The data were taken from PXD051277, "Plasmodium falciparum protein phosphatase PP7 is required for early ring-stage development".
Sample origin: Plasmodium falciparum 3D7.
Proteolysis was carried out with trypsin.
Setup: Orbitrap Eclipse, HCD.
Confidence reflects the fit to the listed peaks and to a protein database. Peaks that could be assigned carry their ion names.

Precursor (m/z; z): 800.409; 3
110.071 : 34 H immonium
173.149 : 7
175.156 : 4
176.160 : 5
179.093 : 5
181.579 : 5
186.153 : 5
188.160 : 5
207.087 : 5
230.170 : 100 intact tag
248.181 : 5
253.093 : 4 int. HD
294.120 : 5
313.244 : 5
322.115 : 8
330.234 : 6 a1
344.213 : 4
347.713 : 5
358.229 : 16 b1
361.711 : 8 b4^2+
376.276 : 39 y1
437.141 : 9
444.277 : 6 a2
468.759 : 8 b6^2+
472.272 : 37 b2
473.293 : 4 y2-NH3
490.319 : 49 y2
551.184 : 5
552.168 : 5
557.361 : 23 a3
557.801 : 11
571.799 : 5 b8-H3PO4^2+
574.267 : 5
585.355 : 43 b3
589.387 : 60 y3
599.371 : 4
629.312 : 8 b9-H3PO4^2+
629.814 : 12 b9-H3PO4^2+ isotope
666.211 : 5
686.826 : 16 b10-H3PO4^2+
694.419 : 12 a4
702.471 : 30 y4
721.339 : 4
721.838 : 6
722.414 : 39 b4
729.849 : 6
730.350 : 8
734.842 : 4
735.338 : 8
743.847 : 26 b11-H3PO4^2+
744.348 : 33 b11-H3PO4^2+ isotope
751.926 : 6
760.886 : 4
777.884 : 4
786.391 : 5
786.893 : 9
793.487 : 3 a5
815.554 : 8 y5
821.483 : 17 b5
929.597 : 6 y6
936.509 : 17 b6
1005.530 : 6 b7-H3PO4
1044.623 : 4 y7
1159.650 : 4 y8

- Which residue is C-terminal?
  Lysine, symbol K.

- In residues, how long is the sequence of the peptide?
  Residues: 16.

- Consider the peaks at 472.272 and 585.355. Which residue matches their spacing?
  The residue mass of leucine or isoleucine (L/I) is 113.084, which matches the gap of 113.083.

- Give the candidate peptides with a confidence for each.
    (+229.16)-QNIHVDS(+79.97)HDDNLIVNK(+229.16), probability 0.99

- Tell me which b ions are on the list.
  b1, b2, b3, b4, b5 and b6.

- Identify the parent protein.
  AP2 domain transcription factor, putative (PF3D7_0802100, Q8IAM1), residues 2465 to 2480.

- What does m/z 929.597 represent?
  Assignment for m/z 929.597: y6, i.e. the last 6 residues (NLIVNK), charge 1+.